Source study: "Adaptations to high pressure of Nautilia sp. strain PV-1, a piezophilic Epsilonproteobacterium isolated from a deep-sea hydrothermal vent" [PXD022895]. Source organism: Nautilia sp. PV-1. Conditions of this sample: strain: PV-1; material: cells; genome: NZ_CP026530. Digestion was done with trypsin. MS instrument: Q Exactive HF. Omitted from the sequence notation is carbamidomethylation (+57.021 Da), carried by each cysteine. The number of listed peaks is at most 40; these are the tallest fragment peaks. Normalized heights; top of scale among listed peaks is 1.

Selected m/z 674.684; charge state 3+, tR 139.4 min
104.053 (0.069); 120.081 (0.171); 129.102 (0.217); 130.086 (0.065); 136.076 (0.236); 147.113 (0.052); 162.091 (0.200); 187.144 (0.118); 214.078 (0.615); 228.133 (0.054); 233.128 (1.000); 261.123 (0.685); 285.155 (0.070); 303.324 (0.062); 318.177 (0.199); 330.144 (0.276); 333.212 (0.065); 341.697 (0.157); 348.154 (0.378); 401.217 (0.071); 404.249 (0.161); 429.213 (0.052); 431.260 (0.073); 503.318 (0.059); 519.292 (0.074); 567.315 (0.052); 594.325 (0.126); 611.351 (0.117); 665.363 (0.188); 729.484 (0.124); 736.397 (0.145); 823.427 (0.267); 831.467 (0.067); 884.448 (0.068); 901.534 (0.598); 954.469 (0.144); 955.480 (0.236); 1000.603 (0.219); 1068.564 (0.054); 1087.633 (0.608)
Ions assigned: y1 at 147.113, y3 at 318.177, y4 at 431.260, y6 at 665.363, y7 at 736.397, y8 at 823.427, y9 at 954.469, b2 at 228.133, b3 at 285.155, b6 at 611.351, b9 at 884.448, b10 at 955.480, b11 at 1068.564, y1-H2O at 129.102, y1-NH3 at 130.086, b6-NH3 at 594.325, imm(M) at 104.053, imm(F) at 120.081
Best candidate: QVGLNVASDALMSASFIGNK
ID confidence: very high
Calculated mass: 2021.0252 Da
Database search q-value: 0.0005
Observed mass: 2021.030 Da
Order not shown by the fragments: Q1-V2, L4-V6, A7-D9, S15-F16, G18-N19